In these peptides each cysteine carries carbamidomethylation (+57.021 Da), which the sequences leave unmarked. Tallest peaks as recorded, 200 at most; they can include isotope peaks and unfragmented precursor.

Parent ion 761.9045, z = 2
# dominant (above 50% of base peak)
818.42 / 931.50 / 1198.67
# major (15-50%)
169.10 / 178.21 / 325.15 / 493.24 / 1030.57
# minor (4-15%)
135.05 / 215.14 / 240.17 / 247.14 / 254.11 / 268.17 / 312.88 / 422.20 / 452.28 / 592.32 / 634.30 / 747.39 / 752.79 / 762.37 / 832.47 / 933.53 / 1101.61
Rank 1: (-18.01)-EAAAPAVLALCDALR
Est. probability: 0.75
Explained peaks:
| m/z | ion |
|---|---|
| 169.10 | internal-AP |
| 254.11 | b3 |
| 268.17 | internal-PAV |
| 325.15 | b4 |
| 422.20 | b5 |
| 452.28 | internal-PAVLA |
| 493.24 | b6 |
| 592.32 | b7 |
| 634.30 | y5 |
| 747.39 | y6 |
| 818.42 | y7 |
| 931.50 | y8 |
| 1030.57 | y9 |
| 1101.61 | y10 |
| 1198.67 | y11 |

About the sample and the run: Organisms in this study: Spodoptera frugiperda and Trichoplusia ni. Sample conditions: strain: High Five; material: cells; extract: tryptic peptides, high pH reversed-phase prefractionated; method: MaxQuant Andromeda peak list, HCD FTMS. Proteins were subjected to digestion with trypsin. The software merged each recognised isotope cluster into one peak at charge 1.